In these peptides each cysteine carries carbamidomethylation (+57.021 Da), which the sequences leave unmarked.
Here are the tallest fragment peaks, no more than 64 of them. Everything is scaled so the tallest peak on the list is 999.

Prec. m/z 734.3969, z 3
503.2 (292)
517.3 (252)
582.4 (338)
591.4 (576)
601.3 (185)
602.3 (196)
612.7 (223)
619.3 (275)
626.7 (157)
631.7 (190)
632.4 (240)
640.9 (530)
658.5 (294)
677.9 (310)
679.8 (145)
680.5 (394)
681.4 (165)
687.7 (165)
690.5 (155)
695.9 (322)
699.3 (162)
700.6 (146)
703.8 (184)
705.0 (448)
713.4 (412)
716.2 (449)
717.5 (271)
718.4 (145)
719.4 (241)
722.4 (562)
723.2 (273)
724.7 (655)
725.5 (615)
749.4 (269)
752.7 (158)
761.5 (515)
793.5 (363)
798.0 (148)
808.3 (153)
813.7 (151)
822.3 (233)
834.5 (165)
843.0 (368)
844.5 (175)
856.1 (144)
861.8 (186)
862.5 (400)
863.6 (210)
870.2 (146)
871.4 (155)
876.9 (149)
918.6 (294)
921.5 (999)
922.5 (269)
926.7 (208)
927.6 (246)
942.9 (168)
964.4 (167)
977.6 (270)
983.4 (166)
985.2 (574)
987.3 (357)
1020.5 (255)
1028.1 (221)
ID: TMTQLNHQNLVQLYGIVTK
Match confidence: 0.99
Mods: none | Elemental formula: C97H161N27O29S | Mass error: +0.7 ppm | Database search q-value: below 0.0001 | Residues the ladder does not order: T1-M2, T3-L10, I16-V17
Ion assignments:
y5: 517.3
y6: 680.5
y7: 793.5
y8: 921.5
y9: 1020.5
y17++: 985.2
b10++: 591.4
b11++: 640.9
b12++: 705.0
b13++: 761.5
b14++: 843.0
b15++: 871.4
b17++: 977.6
b18++: 1028.1
y6 isotope: 681.4
y8 isotope: 922.5

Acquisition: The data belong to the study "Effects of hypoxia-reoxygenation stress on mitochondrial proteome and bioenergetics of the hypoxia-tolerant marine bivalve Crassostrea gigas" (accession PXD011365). Taxon: Magallana gigas. Sample conditions: material: gill mitochondria; extract: phosphoprotein-enriched mitochondrial proteins. The enzyme used for digestion was trypsin. The fragment scans are low resolution (about ±0.5 m/z).